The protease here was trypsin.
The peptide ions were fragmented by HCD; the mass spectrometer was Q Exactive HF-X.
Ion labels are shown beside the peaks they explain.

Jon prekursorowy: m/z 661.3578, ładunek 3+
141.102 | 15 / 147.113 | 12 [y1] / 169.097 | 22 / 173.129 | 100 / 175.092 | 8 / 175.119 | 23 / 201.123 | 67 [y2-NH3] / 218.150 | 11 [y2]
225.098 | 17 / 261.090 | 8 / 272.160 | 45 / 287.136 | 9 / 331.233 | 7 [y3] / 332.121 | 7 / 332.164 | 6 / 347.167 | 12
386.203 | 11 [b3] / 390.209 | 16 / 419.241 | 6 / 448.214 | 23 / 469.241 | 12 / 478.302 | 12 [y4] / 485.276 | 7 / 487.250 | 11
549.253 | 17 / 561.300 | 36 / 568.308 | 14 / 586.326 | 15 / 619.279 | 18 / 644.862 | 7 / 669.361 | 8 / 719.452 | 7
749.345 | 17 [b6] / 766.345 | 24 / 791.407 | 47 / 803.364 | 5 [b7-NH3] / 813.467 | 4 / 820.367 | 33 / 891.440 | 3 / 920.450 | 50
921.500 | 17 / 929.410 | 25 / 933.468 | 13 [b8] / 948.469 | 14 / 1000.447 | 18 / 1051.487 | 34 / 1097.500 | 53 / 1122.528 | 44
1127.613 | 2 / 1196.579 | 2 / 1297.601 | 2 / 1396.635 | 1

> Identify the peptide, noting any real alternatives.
{"KEQFSEALQTTQIFLAK": 0.99}

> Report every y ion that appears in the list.
y1, y2, y3 and y4.